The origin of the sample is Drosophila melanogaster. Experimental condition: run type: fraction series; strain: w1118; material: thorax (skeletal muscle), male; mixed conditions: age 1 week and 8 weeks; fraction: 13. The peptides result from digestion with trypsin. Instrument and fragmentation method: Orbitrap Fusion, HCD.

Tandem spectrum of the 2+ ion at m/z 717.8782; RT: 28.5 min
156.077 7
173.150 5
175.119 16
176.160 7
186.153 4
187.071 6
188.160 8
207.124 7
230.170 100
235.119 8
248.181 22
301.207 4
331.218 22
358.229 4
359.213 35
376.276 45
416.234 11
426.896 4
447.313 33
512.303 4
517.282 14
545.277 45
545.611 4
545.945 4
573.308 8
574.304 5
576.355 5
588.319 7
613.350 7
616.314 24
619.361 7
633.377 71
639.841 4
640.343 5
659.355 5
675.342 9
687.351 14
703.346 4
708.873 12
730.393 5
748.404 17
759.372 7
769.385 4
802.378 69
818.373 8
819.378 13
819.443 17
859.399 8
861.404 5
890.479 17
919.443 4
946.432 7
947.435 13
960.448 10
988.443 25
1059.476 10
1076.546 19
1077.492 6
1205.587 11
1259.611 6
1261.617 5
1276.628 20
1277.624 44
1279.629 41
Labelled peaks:
- int(GE), 187.07
- intact tag, 230.17
- a1, 331.22
- b1, 359.21
- y1, 376.28
- b2, 416.23
- y2, 447.31
- a3, 517.28
- b3, 545.28
- y3, 576.36
- a4, 588.32
- b4, 616.31
- y4, 633.38
- a5, 659.36
- b5, 687.35
- prec-H2O 2+, 708.87
- y5-H2O, 730.39
- y5, 748.40
- b6, 802.38
- y6, 819.44
- b7, 859.40
- y7, 890.48
- a8, 960.45
- b8, 988.44
- b9, 1059.48
- y9, 1076.55
Possible sequences:
1. [TMT6plex]-EGEAADGEAK[TMT6plex] 99%
Calculated monoisotopic mass: 1433.7404 Da
Matched intensity: 65%
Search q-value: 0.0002
Neutral mass: 1433.742 Da
Stretches of unproven order: none